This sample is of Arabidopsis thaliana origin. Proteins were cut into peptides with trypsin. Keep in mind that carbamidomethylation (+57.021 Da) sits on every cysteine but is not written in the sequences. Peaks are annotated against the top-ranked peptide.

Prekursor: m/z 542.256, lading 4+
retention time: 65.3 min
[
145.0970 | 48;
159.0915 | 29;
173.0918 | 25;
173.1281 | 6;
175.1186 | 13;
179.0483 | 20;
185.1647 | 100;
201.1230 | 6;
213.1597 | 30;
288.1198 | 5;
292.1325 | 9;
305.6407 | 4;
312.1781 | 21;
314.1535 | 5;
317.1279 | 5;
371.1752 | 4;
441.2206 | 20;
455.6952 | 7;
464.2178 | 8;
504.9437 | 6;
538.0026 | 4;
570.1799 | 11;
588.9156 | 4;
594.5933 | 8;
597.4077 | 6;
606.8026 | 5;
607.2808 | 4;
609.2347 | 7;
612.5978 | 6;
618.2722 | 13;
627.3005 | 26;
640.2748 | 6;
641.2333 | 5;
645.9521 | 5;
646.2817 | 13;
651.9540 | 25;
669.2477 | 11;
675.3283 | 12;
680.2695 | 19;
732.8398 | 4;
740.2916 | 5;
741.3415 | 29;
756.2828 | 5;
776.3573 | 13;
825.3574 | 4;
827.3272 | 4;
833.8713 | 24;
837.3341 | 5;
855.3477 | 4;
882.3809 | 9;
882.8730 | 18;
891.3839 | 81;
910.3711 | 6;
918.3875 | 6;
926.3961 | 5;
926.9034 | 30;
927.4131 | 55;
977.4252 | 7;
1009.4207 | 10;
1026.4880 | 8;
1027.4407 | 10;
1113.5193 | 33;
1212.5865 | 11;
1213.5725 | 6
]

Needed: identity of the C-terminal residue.
That is arginine (R).

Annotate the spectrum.
145.10 int. TA-CO, 159.09 W immonium, 173.09 int. TA, 173.13 int. VT-CO, 175.12 y1, 185.16 a2, 201.12 int. VT, 213.16 b2, 288.12 int. TAD, 305.64 y4-NH3^2, 312.18 y2, 314.15 y4^2, 371.18 y5^2, 441.22 y3, 464.22 y6^2, 538.00 parent-NH3^4, 594.59 y14^3, 606.80 y9^2, 618.27 y15^3, 627.30 y4, 651.95 y16^3, 675.33 y10^2, 732.84 y11^2, 741.34 y5, 776.36 y12^2, 825.36 y13-NH3^2, 833.87 y13^2, 882.38 y14-H2O^2, 882.87 y14-NH3^2, 891.38 y14^2, 918.39 y15-NH3^2, 926.90 y15^2, 927.41 y6, 977.43 y16^2, 1026.49 y7, 1113.52 y8, 1212.59 y9

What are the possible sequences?
LVTADDSDHVSVWNWEHR (firm, 99%)

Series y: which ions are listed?
y1, y2, y3, y4, y5, y6, y7, y8, y9, y10, y11, y12, y13, y14, y15 and y16.

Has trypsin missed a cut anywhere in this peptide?
None.